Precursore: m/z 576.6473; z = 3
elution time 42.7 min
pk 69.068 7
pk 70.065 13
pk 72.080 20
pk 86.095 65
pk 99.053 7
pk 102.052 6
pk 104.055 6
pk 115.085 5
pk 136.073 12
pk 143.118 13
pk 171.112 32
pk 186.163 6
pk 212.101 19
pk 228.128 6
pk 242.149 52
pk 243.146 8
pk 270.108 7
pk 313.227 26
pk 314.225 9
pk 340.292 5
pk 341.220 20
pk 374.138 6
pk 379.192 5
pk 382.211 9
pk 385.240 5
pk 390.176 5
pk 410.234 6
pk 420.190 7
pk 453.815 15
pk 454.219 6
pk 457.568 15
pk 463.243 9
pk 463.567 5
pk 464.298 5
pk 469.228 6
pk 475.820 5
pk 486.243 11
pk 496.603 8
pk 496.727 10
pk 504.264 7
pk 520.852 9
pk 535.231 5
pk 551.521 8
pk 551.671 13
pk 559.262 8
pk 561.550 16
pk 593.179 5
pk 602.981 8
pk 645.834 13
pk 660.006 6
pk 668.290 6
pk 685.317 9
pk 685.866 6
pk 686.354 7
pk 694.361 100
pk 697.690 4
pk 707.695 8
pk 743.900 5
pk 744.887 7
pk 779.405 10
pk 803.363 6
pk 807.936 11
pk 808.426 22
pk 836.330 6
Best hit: IGAVPNGLSTDSDVVKR 90%
Modifications: none; Calculated monoisotopic mass: 1726.9214 Da; Precursor mass error: -0.7 ppm; Explained intensity: 47%; Bond coverage: 5 of 16; Protein: Endoplasmin homolog (L484_021880, W9SBY5); Position in protein: 47-63; Precursor neutral mass: 1726.920 Da; Stretches of unproven order: N6-R17
Peak labels:
P immonium 70.065
V immonium 72.080
L/I immonium 86.095
a2 143.118
b2 171.112
int PN 212.101
b3 242.149
b4 341.220
y12(2+) 645.834
y13(2+) 694.361
y14(2+) 743.900
y15(2+) 779.405
y16(2+) 807.936

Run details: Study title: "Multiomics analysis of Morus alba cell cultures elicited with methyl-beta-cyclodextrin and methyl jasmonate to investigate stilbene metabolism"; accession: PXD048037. The sample material stems from Morus alba. The sample: material: suspension culture cells; extract: total protein, phenol extraction, tryptic digest. Digestion: trypsin. Peptides were fragmented with CID and the spectra were recorded on 6550 iFunnel Q-TOF LC/MS.